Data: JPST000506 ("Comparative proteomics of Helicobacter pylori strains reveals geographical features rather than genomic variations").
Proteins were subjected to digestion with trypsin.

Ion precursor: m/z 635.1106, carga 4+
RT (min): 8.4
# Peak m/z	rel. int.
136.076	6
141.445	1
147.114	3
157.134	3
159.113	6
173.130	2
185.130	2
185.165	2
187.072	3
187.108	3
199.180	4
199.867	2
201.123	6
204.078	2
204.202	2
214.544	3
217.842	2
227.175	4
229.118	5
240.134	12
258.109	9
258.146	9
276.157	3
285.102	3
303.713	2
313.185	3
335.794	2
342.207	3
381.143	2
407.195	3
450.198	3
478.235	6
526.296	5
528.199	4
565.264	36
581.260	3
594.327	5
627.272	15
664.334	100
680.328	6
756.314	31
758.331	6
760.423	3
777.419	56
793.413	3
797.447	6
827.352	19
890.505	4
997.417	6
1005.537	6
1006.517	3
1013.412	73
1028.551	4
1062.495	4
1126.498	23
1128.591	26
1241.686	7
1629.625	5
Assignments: 147.114: y1; 526.296: y4; 313.185: y5^2; 1128.591: y10; 1241.686: y11; 185.130: b2; 797.447: b8; 594.327: b6-17; 157.134: a2
Candidates, best first:
#1 IALQNAVSVSSLLLTTEATVHEIK, probability 90%
Modified residues: none
Precursor mass error: +0.8 ppm
Explained intensity: 10%
Source protein: Chaperonin GroEL (groEL, P42383)
Residues: 499-522
Species: Helicobacter pylori
Residues the ladder does not order: I1-A2, L3-S8, V9-L13, T15-T19, H21-I23
Probably co-isolated: HM[Oxidation]GWVEAADLIVSAMEK [z=3] - 276.157: y2; 285.102: b2; 407.195: y3; 478.235: y4; 565.264: y5; 627.272: b5; 664.334: y6; 756.314: b6; 777.419: y7; 827.352: b7; 890.505: y8; 1013.412: b9; 1126.498: b10